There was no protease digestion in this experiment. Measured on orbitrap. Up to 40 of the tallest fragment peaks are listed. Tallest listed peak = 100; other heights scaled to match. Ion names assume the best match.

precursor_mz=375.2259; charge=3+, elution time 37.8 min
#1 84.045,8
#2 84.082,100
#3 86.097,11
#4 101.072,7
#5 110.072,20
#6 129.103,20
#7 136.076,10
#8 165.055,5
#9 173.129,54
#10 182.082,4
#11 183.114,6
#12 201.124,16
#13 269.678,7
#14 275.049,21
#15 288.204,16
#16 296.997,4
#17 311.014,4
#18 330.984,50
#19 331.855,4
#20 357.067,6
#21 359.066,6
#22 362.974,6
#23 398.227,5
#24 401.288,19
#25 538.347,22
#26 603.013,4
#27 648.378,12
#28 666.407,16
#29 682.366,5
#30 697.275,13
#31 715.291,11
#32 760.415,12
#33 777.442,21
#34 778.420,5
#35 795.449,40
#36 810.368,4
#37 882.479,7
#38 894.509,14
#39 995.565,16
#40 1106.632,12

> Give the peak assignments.
288.204 [y(2)] | 401.288 [y(3)] | 538.347 [y(4)] | 269.678 [y(4)++] | 666.407 [y(5)] | 795.449 [y(6)] | 398.227 [y(6)++] | 894.509 [y(7)] | 995.565 [y(8)] | 777.442 [y(6)-H2O] | 778.420 [y(6)-NH3] | 84.045 [imm E-H2O] | 84.082 [imm K-NH3] | 86.097 [imm L/I] | 101.072 [imm Q] | 110.072 [imm H]

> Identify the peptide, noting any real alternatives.
KTVEQHLRL (confidence 99%)

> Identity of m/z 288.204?
Ion y(2) is the peak at m/z 288.204: the last 2 residues (RL), charge 1+.

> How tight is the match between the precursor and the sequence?
Theory gives m/z 375.2243; the error is then +4.4 ppm.